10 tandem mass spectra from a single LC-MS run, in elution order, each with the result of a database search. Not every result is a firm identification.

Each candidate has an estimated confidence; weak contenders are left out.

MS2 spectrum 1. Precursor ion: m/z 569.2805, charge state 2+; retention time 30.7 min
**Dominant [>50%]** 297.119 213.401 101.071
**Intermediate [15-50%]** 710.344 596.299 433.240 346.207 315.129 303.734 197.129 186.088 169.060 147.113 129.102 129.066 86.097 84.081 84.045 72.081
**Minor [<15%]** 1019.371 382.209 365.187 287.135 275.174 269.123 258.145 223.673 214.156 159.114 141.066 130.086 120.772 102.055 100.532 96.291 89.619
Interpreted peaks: 147.113 -> y1 +K; 275.174 -> y2 +Q; 346.207 -> y3 +A; 433.240 -> y4 +S; 596.299 -> y5 +Y; 710.344 -> y6 +N; 315.129 -> b3 +EGQ; 129.102 -> y1-H2O; 130.086 -> y1-NH3; 258.145 -> y2-NH3; 169.060 -> b2-H2O; 297.119 -> b3-H2O; 102.055 -> a1; 287.135 -> a3; 186.088 -> internal-GQ; 84.045 -> imm(E-H2O); 84.081 -> imm(K-NH3); 86.097 -> imm(L/I); 101.071 -> imm(Q)
Match: EGQINYSAQK
Conf.: firm
Also possible: none found
Monoisotopic mass: 1136.5462 Da; Backbone bonds with an ion: 7 of 9; Neutral mass: 1136.546 Da

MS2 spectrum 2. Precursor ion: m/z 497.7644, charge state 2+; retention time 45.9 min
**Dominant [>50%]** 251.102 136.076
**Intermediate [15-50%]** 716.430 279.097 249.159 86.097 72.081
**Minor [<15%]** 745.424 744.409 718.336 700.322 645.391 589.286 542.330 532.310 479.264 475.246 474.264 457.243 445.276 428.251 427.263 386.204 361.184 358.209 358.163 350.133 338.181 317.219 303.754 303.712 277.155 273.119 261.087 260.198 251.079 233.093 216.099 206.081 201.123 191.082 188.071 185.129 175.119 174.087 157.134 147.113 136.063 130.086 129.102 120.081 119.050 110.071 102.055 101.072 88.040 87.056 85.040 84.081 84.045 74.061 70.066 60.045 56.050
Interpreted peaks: 147.113 -> y1 +K; 260.198 -> y2 +L; 317.219 -> y3 +G; 445.276 -> y4 +Q; 532.310 -> y5 +S; 645.391 -> y6 +L; 716.430 -> y7 +A; 279.097 -> b2 +DY; 350.133 -> b3 +A; 129.102 -> y1-H2O; 130.086 -> y1-NH3; 427.263 -> y4-H2O; 428.251 -> y4-NH3; 261.087 -> b2-H2O; 88.040 -> a1; 251.102 -> a2; 157.134 -> internal-AL-CO; 185.129 -> internal-AL; 201.123 -> internal-LS; 216.099 -> internal-SQ; 273.119 -> internal-SQG; 386.204 -> internal-LSQG; 60.045 -> imm(S); 84.045 -> imm(Q-NH3); 84.081 -> imm(K-NH3); 86.097 -> imm(L/I); 101.072 -> imm(Q); 136.076 -> imm(Y)
Match: DYALSQGLK
Conf.: firm
Also possible: none found
Monoisotopic mass: 993.5131 Da; Backbone bonds with an ion: 7 of 8; Neutral mass: 993.514 Da

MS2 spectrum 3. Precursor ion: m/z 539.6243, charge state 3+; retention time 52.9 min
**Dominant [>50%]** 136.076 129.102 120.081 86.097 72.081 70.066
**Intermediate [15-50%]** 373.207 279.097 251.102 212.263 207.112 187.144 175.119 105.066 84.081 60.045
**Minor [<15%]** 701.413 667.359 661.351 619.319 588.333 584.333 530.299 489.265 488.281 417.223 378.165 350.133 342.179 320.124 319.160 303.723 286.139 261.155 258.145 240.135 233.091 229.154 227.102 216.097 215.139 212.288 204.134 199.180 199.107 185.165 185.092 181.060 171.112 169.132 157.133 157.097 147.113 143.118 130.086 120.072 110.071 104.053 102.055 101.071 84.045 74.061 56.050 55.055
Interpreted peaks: 147.113 -> y1 +K; 74.061 -> y1++; 373.207 -> y3 +PE; 216.097 -> b2 +SQ; 129.102 -> y1-H2O; 130.086 -> y1-NH3; 258.145 -> y2-H2O; 60.045 -> a1; 350.133 -> internal-SDF; 70.066 -> imm(P); 72.081 -> imm(V); 84.045 -> imm(E-H2O); 84.081 -> imm(K-NH3); 86.097 -> imm(L/I); 101.071 -> imm(Q); 102.055 -> imm(E); 120.081 -> imm(F)
Match: SQELKPVSDFIPEK
Conf.: tentative
Also possible: none found
Neutral mass: 1615.851 Da

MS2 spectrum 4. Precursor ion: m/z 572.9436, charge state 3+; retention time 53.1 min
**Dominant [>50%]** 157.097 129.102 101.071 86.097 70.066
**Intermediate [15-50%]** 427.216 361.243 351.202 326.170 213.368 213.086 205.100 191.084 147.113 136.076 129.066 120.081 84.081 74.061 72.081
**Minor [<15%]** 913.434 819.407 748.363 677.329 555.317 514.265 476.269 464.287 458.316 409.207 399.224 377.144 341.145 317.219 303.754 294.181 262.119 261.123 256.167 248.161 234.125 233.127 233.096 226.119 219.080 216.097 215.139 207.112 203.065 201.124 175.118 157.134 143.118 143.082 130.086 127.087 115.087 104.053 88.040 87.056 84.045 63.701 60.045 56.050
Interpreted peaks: 147.113 -> y1 +K; 74.061 -> y1++; 294.181 -> y2 +F; 351.202 -> y3 +G; 514.265 -> y4 +Y; 677.329 -> y5 +Y; 748.363 -> y6 +A; 819.407 -> y7 +A; 129.066 -> b2 +GA; 216.097 -> b3 +S; 129.102 -> y1-H2O; 130.086 -> y1-NH3; 101.071 -> a2; 115.087 -> internal-AA-CO; 143.082 -> internal-AA; 203.065 -> internal-SD; 256.167 -> internal-LAA; 60.045 -> imm(S); 70.066 -> imm(P); 84.081 -> imm(K-NH3); 86.097 -> imm(L/I); 88.040 -> imm(D); 120.081 -> imm(F); 136.076 -> imm(Y)
Match: GASDDKGPGLAAYYGFK
Conf.: firm
Also possible: none found
Monoisotopic mass: 1715.8155 Da; Backbone bonds with an ion: 9 of 16; Neutral mass: 1715.809 Da

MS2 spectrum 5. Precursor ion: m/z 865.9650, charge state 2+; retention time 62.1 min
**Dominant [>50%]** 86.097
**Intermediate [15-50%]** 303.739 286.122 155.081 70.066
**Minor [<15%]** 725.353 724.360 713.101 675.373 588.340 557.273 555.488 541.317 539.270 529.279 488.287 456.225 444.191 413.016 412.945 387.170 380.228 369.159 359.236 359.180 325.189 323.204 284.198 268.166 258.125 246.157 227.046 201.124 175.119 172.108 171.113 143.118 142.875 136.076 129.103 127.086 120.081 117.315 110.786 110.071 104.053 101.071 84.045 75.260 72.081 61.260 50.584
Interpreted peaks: 175.119 -> y1 +R; 246.157 -> y2 +A; 359.236 -> y3 +L; 588.340 -> y5 +TQ; 675.373 -> y6 +S; 724.360 -> y14++; 171.113 -> b2 +LG; 284.198 -> b3 +L; 143.118 -> a2; 127.086 -> internal-PG-CO; 155.081 -> internal-PG; 201.124 -> internal-LS; 268.166 -> internal-GLP; 286.122 -> internal-PGM; 387.170 -> internal-PGMT; 444.191 -> internal-PGMTG; 557.273 -> internal-PGMTGL; 70.066 -> imm(P); 84.045 -> imm(E-H2O); 86.097 -> imm(L/I); 101.071 -> imm(Q); 104.053 -> imm(M)
Match: LGLPGMTGLSESTQLAR
Conf.: good
Also possible: none found
Monoisotopic mass: 1729.9033 Da; Backbone bonds with an ion: 7 of 16; Neutral mass: 1729.915 Da

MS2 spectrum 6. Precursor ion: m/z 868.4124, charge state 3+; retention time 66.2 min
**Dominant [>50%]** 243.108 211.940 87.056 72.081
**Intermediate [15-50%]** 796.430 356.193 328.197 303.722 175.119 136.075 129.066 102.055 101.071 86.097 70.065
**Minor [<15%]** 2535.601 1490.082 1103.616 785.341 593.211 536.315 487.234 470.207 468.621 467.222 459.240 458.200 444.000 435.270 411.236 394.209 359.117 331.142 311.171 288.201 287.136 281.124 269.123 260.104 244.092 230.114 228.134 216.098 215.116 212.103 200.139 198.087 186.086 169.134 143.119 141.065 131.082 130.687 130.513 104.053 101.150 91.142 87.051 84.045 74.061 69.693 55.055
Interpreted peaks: 175.119 -> y1 +R; 288.201 -> y2 +L; 435.270 -> y3 +F; 536.315 -> y4 +T; 796.430 -> y6 +PY; 129.066 -> b2 +GA; 243.108 -> b3 +N; 356.193 -> b4 +L; 487.234 -> b5 +M; 470.207 -> b5-NH3; 101.071 -> a2; 215.116 -> a3; 328.197 -> a4; 459.240 -> a5; 186.086 -> internal-AN; 198.087 -> internal-QS-H2O; 200.139 -> internal-NL-CO; 212.103 -> internal-TQ-H2O; 216.098 -> internal-QS; 228.134 -> internal-NL; 230.114 -> internal-TQ; 244.092 -> internal-NE; 260.104 -> internal-MQ; 269.123 -> internal-GTQ-H2O; 287.136 -> internal-GTQ; 331.142 -> internal-MQA; 359.117 -> internal-DNE; 70.065 -> imm(P); 72.081 -> imm(V); 74.061 -> imm(T); 84.045 -> imm(E-H2O); 86.097 -> imm(L/I); 87.056 -> imm(N); 102.055 -> imm(E); 104.053 -> imm(M); 136.075 -> imm(Y)
Match: GANLMQAYDNEVGAGTQSPYTFLR
Conf.: good
Also possible: none found
Monoisotopic mass: 2602.2122 Da; Backbone bonds with an ion: 9 of 23; Neutral mass: 2602.215 Da

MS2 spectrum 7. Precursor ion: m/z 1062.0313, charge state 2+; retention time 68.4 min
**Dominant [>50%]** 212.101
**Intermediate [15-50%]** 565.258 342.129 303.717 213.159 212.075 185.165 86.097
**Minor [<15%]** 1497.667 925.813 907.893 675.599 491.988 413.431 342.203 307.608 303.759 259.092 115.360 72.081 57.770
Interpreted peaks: 565.258 -> y5; 213.159 -> b2 +LV; 342.203 -> b3 +E; 185.165 -> a2; 72.081 -> imm(V); 86.097 -> imm(L/I)
Match: LVEETLAFDQILADSESSR
Conf.: tentative
Also possible: none found
Neutral mass: 2122.048 Da

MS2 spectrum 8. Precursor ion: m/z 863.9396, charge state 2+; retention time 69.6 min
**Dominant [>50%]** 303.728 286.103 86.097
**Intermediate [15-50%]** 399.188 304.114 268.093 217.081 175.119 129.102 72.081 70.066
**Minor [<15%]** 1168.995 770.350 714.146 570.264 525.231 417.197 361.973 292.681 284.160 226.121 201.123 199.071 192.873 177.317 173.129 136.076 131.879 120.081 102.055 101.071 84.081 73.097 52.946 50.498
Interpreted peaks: 175.119 -> y1 +R; 570.264 -> y4 +MTY; 770.350 -> y6 +AE; 217.081 -> b2 +DT; 304.114 -> b3 +S; 417.197 -> b4 +L; 199.071 -> b2-H2O; 286.103 -> b3-H2O; 399.188 -> b4-H2O; 173.129 -> internal-SL-CO; 201.123 -> internal-SL; 72.081 -> imm(V); 86.097 -> imm(L/I); 102.055 -> imm(E); 136.076 -> imm(Y)
Match: DTSLASGIVLAEMTYR
Conf.: good
Also possible: none found
Monoisotopic mass: 1725.8607 Da; Backbone bonds with an ion: 6 of 15; Neutral mass: 1725.865 Da

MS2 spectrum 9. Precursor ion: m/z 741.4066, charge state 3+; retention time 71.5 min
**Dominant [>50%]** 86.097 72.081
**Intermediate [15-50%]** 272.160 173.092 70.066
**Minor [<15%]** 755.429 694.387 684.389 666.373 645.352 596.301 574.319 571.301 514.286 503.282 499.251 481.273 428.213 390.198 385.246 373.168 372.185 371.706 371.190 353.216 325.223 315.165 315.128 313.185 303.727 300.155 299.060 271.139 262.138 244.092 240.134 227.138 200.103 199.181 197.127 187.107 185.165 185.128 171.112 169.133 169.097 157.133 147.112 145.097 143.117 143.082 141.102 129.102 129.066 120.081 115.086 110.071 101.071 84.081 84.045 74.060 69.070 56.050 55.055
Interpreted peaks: 147.112 -> y1 +K; 74.060 -> y1++; 262.138 -> y2 +D; 390.198 -> y3 +Q; 503.282 -> y4 +I; 574.319 -> y5 +A; 645.352 -> y6 +A; 371.706 -> y7++ +P; 173.092 -> b2 +TA; 272.160 -> b3 +V; 385.246 -> b4 +I; 514.286 -> b5 +E; 571.301 -> b6 +G; 684.389 -> b7 +L; 755.429 -> b8 +A; 129.102 -> y1-H2O; 372.185 -> y3-H2O; 373.168 -> y3-NH3; 666.373 -> b7-H2O; 145.097 -> a2; 115.086 -> internal-AA-CO; 129.066 -> internal-AG; 141.102 -> internal-PA-CO; 143.082 -> internal-AA; 143.117 -> internal-AV-CO; 157.133 -> internal-LA-CO; 169.097 -> internal-PA; 169.133 -> internal-VP-CO; 171.112 -> internal-AV; 185.128 -> internal-LA; 197.127 -> internal-VP; 200.103 -> internal-AQ; 240.134 -> internal-PAA; 244.092 -> internal-QD; 271.139 -> internal-AQA; 300.155 -> internal-IEG; 313.185 -> internal-LAQ; 315.128 -> internal-AAGD; 353.216 -> internal-PAAI; 371.190 -> internal-EGLA; 428.213 -> internal-AIQD; 481.273 -> internal-PAAIQ; 596.301 -> internal-PAAIQD; 70.066 -> imm(P); 72.081 -> imm(V); 84.045 -> imm(E-H2O); 84.081 -> imm(K-NH3); 86.097 -> imm(L/I); 101.071 -> imm(Q)
Match: TAVIEGLAQAIAAGDVPAAIQDK
Conf.: firm
Also possible: none found
Monoisotopic mass: 2221.1954 Da; Backbone bonds with an ion: 14 of 22; Neutral mass: 2221.198 Da

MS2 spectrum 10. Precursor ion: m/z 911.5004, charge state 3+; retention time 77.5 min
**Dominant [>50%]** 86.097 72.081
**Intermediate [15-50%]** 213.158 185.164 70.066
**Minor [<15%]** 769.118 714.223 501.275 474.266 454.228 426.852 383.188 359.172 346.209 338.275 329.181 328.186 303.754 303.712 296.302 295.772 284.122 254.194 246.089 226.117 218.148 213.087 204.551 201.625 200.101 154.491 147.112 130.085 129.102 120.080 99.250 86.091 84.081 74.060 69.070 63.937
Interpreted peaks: 147.112 -> y1 +K; 74.060 -> y1++; 218.148 -> y2 +A; 346.209 -> y3 +Q; 474.266 -> y4 +Q; 213.158 -> b2 +VL; 129.102 -> y1-H2O; 130.085 -> y1-NH3; 329.181 -> y3-NH3; 185.164 -> a2; 200.101 -> internal-QA; 213.087 -> internal-PD; 226.117 -> internal-PQ; 284.122 -> internal-PDA; 328.186 -> internal-VLD; 454.228 -> internal-PQEV; 70.066 -> imm(P); 72.081 -> imm(V); 84.081 -> imm(K-NH3); 86.097 -> imm(L/I)
Match: VLPDAPQEVLLVLDATTGQNALQQAK
Conf.: tentative
Also possible: none found
Neutral mass: 2731.479 Da

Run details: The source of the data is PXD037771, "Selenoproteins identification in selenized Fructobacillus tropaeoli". The analysed material came from Fructobacillus tropaeoli. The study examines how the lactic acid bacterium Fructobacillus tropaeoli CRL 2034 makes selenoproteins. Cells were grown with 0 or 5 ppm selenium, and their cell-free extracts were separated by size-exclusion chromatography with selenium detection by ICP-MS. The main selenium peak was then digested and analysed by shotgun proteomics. Experimental condition: strain: CRL 2034; material: cell-free extract; medium: MRSf; time: 24 h growth; extract: size-exclusion chromatography selenium peak fraction, trypsin digest. Digestion was done with trypsin. Spectra from Q Exactive HF, fragmentation method HCD.